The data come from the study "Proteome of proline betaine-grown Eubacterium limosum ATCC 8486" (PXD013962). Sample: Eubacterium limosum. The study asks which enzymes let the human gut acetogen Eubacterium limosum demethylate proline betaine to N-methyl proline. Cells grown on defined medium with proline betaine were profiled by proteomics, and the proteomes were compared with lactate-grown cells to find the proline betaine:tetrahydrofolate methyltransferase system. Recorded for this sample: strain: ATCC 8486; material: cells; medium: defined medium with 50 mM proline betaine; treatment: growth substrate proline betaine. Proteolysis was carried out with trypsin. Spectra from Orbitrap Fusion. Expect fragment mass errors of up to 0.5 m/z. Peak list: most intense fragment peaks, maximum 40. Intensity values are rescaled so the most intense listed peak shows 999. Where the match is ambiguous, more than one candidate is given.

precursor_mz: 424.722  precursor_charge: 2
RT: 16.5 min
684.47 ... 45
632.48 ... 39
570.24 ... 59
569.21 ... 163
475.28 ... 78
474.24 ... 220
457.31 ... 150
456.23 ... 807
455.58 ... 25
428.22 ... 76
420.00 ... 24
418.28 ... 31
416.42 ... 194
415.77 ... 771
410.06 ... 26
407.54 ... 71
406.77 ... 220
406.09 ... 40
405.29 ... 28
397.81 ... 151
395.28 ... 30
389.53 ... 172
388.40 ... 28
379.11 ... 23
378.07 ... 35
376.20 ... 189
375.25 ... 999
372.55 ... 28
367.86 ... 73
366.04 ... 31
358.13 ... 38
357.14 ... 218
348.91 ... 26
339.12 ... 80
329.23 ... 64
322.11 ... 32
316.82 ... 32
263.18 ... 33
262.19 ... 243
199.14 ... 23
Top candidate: ESSAVLDK (confidence 0.98)
Elemental formula: C35H61N9O15; Theoretical neutral mass: 847.4287 Da; Matched intensity: 63%; Bonds covered: 3 of 7; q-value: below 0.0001; Measured neutral mass: 847.429 Da; Order taken from the database: E1-S2, S3-V5, D7-K8
Explained peaks:
684.47 ... 45 unknown
632.48 ... 39 y6
570.24 ... 59 unknown
569.21 ... 163 unknown
475.28 ... 78 unknown
474.24 ... 220 b5 or y4
457.31 ... 150 unknown
456.23 ... 807 b5-H2O
455.58 ... 25 unknown
428.22 ... 76 unknown
420.00 ... 24 unknown
418.28 ... 31 unknown
416.42 ... 194 unknown
415.77 ... 771 precursor-H2O^2
410.06 ... 26 unknown
407.54 ... 71 unknown
406.77 ... 220 unknown
406.09 ... 40 unknown
405.29 ... 28 unknown
397.81 ... 151 unknown
395.28 ... 30 unknown
389.53 ... 172 unknown
388.40 ... 28 unknown
379.11 ... 23 unknown
378.07 ... 35 unknown
376.20 ... 189 y3 isotope
375.25 ... 999 y3
372.55 ... 28 unknown
367.86 ... 73 unknown
366.04 ... 31 unknown
358.13 ... 38 b4-H2O isotope
357.14 ... 218 b4-H2O
348.91 ... 26 unknown
339.12 ... 80 unknown
329.23 ... 64 unknown
322.11 ... 32 unknown
316.82 ... 32 unknown
263.18 ... 33 unknown
262.19 ... 243 y2
199.14 ... 23 b2-H2O